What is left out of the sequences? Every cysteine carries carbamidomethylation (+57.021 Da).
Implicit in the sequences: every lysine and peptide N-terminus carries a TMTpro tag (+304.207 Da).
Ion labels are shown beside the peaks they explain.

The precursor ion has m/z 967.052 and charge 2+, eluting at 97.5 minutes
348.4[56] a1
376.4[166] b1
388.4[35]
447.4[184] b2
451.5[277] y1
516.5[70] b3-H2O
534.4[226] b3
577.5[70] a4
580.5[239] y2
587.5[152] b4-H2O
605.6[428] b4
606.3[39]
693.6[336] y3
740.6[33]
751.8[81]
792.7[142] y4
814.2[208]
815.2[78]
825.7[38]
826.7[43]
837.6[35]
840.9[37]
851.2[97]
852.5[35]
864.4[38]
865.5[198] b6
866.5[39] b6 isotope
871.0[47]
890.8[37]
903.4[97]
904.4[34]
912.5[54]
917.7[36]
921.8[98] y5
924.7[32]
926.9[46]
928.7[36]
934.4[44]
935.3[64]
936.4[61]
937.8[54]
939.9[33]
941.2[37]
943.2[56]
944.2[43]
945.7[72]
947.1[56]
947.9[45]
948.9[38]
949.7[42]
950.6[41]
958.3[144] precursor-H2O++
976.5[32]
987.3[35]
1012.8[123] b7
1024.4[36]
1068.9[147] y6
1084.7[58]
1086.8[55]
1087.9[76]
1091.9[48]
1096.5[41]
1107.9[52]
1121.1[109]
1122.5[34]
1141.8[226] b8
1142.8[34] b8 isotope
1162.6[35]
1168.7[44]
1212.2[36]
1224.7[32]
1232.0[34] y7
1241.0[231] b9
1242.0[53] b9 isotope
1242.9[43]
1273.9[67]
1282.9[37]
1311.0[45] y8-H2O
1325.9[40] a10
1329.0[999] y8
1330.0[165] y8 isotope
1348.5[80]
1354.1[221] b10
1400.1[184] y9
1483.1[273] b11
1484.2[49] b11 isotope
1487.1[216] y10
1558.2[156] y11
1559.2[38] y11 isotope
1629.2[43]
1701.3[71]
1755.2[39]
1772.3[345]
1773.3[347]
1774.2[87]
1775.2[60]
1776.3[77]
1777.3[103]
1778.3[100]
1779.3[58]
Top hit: AASAPYFEVLEK
Chance of being right: 99%
Elemental formula: C78[13C]14H143N15[15N]4O25; Monoisotopic mass: 1932.0854 Da; Intensity explained: 59%; Cleavages seen: 11 of 11; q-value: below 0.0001; Precursor neutral mass: 1932.089 Da

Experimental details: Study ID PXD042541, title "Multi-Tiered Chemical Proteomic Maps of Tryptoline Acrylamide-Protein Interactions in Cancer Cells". Sample organism: Homo sapiens. Experimental condition: strain: Ramos; material: cells. The enzyme used for digestion was trypsin. The spectra were recorded with CID fragmentation. Fragment m/z values are accurate only to about 0.5.